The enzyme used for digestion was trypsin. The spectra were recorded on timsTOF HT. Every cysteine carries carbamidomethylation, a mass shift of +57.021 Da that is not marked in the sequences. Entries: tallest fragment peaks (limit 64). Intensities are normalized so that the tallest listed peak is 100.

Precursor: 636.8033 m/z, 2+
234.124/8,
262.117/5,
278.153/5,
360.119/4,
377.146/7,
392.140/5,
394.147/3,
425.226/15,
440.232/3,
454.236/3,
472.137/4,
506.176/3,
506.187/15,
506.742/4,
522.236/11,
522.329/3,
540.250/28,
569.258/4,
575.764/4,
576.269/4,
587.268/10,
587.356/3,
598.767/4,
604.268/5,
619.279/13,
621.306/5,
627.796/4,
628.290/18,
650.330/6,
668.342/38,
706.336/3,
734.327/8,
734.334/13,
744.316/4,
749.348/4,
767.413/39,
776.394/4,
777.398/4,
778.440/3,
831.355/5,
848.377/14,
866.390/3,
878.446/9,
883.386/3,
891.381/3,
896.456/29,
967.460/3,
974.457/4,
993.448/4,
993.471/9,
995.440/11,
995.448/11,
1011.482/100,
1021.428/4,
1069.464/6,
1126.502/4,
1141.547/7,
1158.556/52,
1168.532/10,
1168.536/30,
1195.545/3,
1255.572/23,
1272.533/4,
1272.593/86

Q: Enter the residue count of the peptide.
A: 10 residues in total.

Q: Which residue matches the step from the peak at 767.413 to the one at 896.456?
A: The separation is 129.043, consistent with glutamine (Q) with deamidation at residue mass 129.043.

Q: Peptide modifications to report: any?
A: The answer is yes: deamidation on Q4.

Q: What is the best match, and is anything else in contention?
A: {"NFDQ(deam)VKDFMK": "99%"}

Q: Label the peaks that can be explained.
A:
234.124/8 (a2),
262.117/5 (b2),
278.153/5 (y2),
360.119/4 (b3-17),
377.146/7 (b3),
392.140/5 (?),
394.147/3 (?),
425.226/15 (y3),
440.232/3 (?),
454.236/3 (?),
472.137/4 (?),
506.176/3 (?),
506.187/15 (b4),
506.742/4 (?),
522.236/11 (y4-18),
522.329/3 (?),
540.250/28 (y4),
569.258/4 (?),
575.764/4 (?),
576.269/4 (?),
587.268/10 (?),
587.356/3 (?),
598.767/4 (?),
604.268/5 (?),
619.279/13 (?),
621.306/5 (?),
627.796/4 (precursor-18(2+)),
628.290/18 (precursor-17(2+)),
650.330/6 (y5-18),
668.342/38 (y5),
706.336/3 (?),
734.327/8 (?),
734.334/13 (?),
744.316/4 (?),
749.348/4 (?),
767.413/39 (y6),
776.394/4 (?),
777.398/4 (?),
778.440/3 (?),
831.355/5 (b7-17),
848.377/14 (b7),
866.390/3 (?),
878.446/9 (y7-18),
883.386/3 (?),
891.381/3 (?),
896.456/29 (y7),
967.460/3 (?),
974.457/4 (?),
993.448/4 (?),
993.471/9 (y8-18),
995.440/11 (?),
995.448/11 (b8),
1011.482/100 (y8),
1021.428/4 (?),
1069.464/6 (?),
1126.502/4 (b9),
1141.547/7 (?),
1158.556/52 (y9),
1168.532/10 (?),
1168.536/30 (?),
1195.545/3 (?),
1255.572/23 (?),
1272.533/4 (?),
1272.593/86 (precursor)